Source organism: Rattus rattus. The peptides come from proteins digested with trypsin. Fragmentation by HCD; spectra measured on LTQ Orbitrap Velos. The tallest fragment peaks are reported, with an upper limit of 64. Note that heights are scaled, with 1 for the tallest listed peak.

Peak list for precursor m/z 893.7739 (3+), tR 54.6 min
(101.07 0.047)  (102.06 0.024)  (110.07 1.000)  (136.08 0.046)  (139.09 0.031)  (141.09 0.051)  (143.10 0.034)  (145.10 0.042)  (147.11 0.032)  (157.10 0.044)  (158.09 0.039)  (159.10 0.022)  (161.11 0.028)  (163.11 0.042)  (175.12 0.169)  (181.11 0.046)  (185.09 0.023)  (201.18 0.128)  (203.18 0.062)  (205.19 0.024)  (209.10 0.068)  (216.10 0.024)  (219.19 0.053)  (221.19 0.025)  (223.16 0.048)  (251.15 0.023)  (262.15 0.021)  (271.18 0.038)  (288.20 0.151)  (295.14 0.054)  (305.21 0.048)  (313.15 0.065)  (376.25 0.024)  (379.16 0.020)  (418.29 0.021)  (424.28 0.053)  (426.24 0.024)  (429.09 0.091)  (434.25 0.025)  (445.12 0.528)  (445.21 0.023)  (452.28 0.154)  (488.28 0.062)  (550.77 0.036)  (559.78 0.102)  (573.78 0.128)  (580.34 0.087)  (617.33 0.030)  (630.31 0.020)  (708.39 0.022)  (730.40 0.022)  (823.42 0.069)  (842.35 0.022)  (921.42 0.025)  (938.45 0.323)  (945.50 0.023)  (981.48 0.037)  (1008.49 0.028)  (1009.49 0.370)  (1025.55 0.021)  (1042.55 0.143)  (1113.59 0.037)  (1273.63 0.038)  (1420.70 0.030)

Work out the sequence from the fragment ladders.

The precursor has m/z 893.7739 and charge 3+, which gives a neutral mass of 2678.300 Da.

For the y series, read from the C-terminus and start from water plus a proton (19.018):
y1 175.12: +156.10 = R
y2 288.20: +113.08 = L/I
y4 488.28: +200.08 = a gap that may be A + E (this step gives no order)
y5 617.33: +129.05 = E
y6 730.40: +113.07 = L/I
y8 945.50: +215.10 = a gap that may be N + T, or Q + S (this step gives no order)
y9 1042.55: +97.05 = P
y10 1113.59: +71.04 = A
y11 1273.63: +160.04 = C(+57.02)
y12 1420.70: +147.07 = F
Gap from the last y ion to MH+: 1258.61 = a gap (residues unknown)

b ladder, starting at 1.007 for a proton, read from the N-terminus:
b1 452.28: +451.27 = F with the terminal +304.21
b2 580.34: +128.06 = Q
b3 708.39: +128.05 = Q
b4 823.42: +115.03 = D
b5 938.45: +115.03 = D
b6 1009.49: +71.04 = A

Given the precursor mass, the b ion at 1009.49 and the y ion at 1420.70 break bonds that are 250.12 apart: a gap that may be H + L/I (this step gives no order)

Reading, N- to C-terminus: (itraq8)-FQQDDA<gap 250.12>FC(cam)AP<gap 215.10>LE<gap 200.08>LR (unresolved stretches are given as masses). Each L may be isoleucine.

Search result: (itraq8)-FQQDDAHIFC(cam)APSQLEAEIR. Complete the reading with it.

250.12 Da is HI, whose residues add up to 250.143.
215.10 Da is SQ, whose residues add up to 215.091.
200.08 Da is AE, whose residues add up to 200.080.
Its calculated mass is 2678.307 Da, and the precursor gives 2678.300.

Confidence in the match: 99%
Fragment matches:
101.07 immonium Q
102.06 immonium E
110.07 immonium H
157.10 internal PS-28
158.09 y1-17
175.12 y1
181.11 internal AH-28
185.09 internal PS
209.10 internal AH
216.10 internal SQ
223.16 internal HI-28
251.15 internal HI
271.18 y2-17
288.20 y2
295.14 internal PSQ-18
305.21 whole tag
313.15 internal PSQ
424.28 a1
426.24 internal PSQL
452.28 b1
488.28 y4
573.78 b7(2+)
580.34 b2
617.33 y5
630.31 b8(2+)
708.39 b3
730.40 y6
823.42 b4
921.42 b5-17
938.45 b5
945.50 y8
981.48 a6
1009.49 b6
1042.55 y9
1113.59 y10
1273.63 y11
1420.70 y12